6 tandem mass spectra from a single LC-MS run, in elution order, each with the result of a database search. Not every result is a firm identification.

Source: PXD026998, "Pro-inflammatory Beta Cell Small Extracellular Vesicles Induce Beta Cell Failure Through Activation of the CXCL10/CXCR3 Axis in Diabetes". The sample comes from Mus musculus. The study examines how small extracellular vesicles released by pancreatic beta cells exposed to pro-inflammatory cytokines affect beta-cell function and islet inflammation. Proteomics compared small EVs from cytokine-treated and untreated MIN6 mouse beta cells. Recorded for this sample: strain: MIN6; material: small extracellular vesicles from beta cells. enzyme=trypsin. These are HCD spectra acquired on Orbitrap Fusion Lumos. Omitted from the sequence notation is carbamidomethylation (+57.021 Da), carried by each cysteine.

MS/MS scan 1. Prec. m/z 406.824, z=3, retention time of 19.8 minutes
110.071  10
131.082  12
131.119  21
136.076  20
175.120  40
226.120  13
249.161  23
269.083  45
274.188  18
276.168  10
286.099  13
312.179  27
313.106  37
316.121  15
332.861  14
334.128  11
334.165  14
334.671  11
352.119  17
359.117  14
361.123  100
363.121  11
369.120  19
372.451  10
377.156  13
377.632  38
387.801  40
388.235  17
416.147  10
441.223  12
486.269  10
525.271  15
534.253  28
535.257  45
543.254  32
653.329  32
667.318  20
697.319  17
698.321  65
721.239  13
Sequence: not identified

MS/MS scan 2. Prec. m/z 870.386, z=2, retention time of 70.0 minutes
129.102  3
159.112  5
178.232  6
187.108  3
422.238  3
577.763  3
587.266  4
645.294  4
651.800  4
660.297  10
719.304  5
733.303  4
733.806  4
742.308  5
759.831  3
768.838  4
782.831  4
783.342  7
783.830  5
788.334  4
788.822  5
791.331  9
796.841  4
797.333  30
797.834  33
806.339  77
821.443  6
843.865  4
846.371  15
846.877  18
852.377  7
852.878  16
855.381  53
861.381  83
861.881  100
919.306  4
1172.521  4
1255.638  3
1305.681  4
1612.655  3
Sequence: FGSEFSPELQASFQK plus a calcium ion in place of two protons (+37.947 Da), site not determined
Conf.: 40%
Assigned peaks:
m/z 129.102: y_1-H2O
m/z 422.238: y_3
m/z 577.763: y_10-H2O++
m/z 660.297: y_11++
m/z 788.334: y_14-NH3++
m/z 796.841: y_14++
m/z 821.443: y_7
m/z 861.381: parent-H2O++
m/z 861.881: parent-H2O++ iso1
m/z 919.306: b_8
m/z 1172.521: y_10

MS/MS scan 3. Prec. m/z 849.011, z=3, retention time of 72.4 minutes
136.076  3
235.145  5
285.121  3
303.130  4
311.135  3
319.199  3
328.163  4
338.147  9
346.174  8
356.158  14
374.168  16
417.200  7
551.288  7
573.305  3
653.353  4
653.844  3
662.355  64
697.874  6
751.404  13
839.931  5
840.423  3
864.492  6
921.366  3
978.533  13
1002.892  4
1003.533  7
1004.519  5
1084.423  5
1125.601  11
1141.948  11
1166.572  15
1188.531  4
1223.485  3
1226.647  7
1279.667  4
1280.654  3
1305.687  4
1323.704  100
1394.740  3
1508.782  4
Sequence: VYDYYETDEFAVAEYSAPCSK with a calcium ion in place of two protons (+37.947 Da) (unlocalised)
Conf.: 40%
Assigned peaks:
m/z 136.076: imm(Y)
m/z 235.145: a_2
m/z 921.366: y_16++
m/z 1002.892: y_17++
m/z 1084.423: y_18++
m/z 1141.948: y_19++
m/z 1223.485: y_20++

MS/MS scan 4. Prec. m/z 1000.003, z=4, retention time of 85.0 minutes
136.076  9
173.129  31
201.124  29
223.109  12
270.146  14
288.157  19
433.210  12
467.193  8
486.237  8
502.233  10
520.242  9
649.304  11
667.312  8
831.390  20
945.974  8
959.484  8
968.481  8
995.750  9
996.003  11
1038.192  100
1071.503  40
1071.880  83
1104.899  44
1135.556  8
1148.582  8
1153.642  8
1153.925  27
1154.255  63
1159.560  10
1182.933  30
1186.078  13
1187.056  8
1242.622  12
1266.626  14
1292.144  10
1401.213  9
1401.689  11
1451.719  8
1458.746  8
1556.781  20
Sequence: SLSYSFVTPLTSMVITKPEGQEQSQVAEKPVEDESR
Conf.: 90%
Assigned peaks:
m/z 136.076: imm(Y)
m/z 173.129: a_2
m/z 201.124: b_2
m/z 270.146: b_3-H2O
m/z 288.157: b_3
m/z 433.210: b_4-H2O
m/z 520.242: b_5-H2O
m/z 667.312: b_6-H2O
m/z 831.390: y_7
m/z 959.484: y_8
m/z 995.750: parent-NH3++++
m/z 996.003: parent-NH3++++ iso1
m/z 1038.192: y_28+++
m/z 1071.503: y_19++
m/z 1071.880: y_29+++
m/z 1104.899: y_30+++
m/z 1135.556: y_20++
m/z 1153.925: y_31+++
m/z 1154.255: y_31+++ iso1
m/z 1159.560: y_10
m/z 1182.933: y_32+++
m/z 1186.078: y_21++
m/z 1242.622: y_22++
m/z 1292.144: y_23++
m/z 1451.719: y_26++
m/z 1556.781: y_28++

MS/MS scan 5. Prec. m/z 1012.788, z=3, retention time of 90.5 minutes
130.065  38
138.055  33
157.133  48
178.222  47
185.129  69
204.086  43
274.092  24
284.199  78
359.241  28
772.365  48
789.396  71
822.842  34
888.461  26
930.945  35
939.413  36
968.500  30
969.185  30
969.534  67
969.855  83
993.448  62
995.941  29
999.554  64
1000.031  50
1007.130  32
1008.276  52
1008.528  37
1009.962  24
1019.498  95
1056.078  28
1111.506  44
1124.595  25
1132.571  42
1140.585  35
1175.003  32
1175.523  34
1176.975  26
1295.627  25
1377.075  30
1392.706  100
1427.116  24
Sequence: AIVFQEGPGSHPDQQPYIMVWEDLAR and an iron(III) ion in place of three protons (+52.911 Da), position not fixed by the fragments
Conf.: 40%
Assigned peaks:
m/z 157.133: a_2
m/z 185.129: b_2
m/z 284.199: b_3
m/z 359.241: y_3
m/z 772.365: y_6-NH3
m/z 789.396: y_6
m/z 822.842: b_15++
m/z 888.461: y_7
m/z 930.945: y_15++
m/z 1007.130: parent-NH3+++
m/z 1019.498: y_8
m/z 1111.506: y_19-NH3++
m/z 1132.571: y_9
m/z 1295.627: y_10
m/z 1377.075: y_23++
m/z 1392.706: y_11

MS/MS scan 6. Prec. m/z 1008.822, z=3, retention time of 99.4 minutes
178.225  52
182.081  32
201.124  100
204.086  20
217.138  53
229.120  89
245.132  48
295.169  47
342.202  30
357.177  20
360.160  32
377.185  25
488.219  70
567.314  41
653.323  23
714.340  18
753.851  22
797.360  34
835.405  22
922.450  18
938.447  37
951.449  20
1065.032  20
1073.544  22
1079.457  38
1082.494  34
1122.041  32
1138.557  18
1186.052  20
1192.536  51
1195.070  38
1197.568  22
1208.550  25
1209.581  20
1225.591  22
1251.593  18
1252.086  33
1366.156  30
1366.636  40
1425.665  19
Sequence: MLDQPFMTDIIEASSISHM[+15.9949]PQLIDIY
Conf.: 90%
Assigned peaks:
m/z 182.081: y_1
m/z 217.138: a_2
m/z 245.132: b_2
m/z 295.169: y_2
m/z 342.202: internal DII
m/z 357.177: internal LDQ
m/z 360.160: b_3
m/z 488.219: b_4
m/z 567.314: internal PQLID
m/z 1079.457: b_9
m/z 1082.494: b_19++
m/z 1138.557: y_20-NH3++
m/z 1186.052: b_21-H2O++
m/z 1192.536: b_10
m/z 1251.593: b_22++
m/z 1252.086: b_22++ iso1